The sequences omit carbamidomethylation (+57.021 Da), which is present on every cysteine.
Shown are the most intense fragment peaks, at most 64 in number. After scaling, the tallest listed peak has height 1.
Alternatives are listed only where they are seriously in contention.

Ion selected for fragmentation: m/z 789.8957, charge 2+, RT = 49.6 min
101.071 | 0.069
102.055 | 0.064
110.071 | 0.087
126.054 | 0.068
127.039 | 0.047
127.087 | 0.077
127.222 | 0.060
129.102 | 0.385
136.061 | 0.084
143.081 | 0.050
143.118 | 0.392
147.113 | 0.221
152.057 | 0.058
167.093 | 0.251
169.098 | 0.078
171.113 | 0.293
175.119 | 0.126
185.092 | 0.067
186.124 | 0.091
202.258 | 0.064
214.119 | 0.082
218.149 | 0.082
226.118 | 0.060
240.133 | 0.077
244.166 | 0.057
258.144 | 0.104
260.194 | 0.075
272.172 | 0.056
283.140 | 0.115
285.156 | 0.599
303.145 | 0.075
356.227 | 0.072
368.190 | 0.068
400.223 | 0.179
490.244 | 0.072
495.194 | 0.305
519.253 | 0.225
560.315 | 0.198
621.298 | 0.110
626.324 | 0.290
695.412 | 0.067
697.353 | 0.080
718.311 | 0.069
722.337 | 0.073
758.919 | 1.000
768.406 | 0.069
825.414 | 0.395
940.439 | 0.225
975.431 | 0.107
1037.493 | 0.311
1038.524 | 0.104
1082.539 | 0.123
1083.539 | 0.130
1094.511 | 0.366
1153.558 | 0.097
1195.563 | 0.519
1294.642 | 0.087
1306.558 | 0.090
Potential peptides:
* AVNVTGPN(+0.98)GAAPEGAPR, probability 0.99
Elemental formula: C66H107N21O24
Protein: CSD domain-containing protein (D9Q98_000111, A0A9D4TXJ4)
Protein positions: 65-81
Residues whose order the peaks leave open: A1-V2, P12-E13, G14-A15
Interpreted peaks: 102.055 = immonium E | 143.081 = int AA | 143.118 = a2 | 169.098 = int AP | 171.113 = b2 | 175.119 = y1 | 186.124 = int VN-CO | 214.119 = int VN | 226.118 = int GAP | 240.133 = int AAP | 258.144 = int VTG | 272.172 = y2 | 285.156 = b3 | 400.223 = y4 | 519.253 = y11 2+ | 626.324 = y6 | 697.353 = y7 | 768.406 = y8 | 825.414 = y9 | 940.439 = y10 | 1037.493 = y11 | 1094.511 = y12 | 1195.563 = y13 | 1294.642 = y14

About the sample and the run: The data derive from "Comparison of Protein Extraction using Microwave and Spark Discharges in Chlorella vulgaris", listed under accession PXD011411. The origin of the sample is Chlorella vulgaris. Recorded for this sample: material: whole cells; treatment: spark discharge; extract: pellet; time: directly processed. Proteolysis was carried out with trypsin. Spectra were acquired by HCD fragmentation; the instrument was Q Exactive.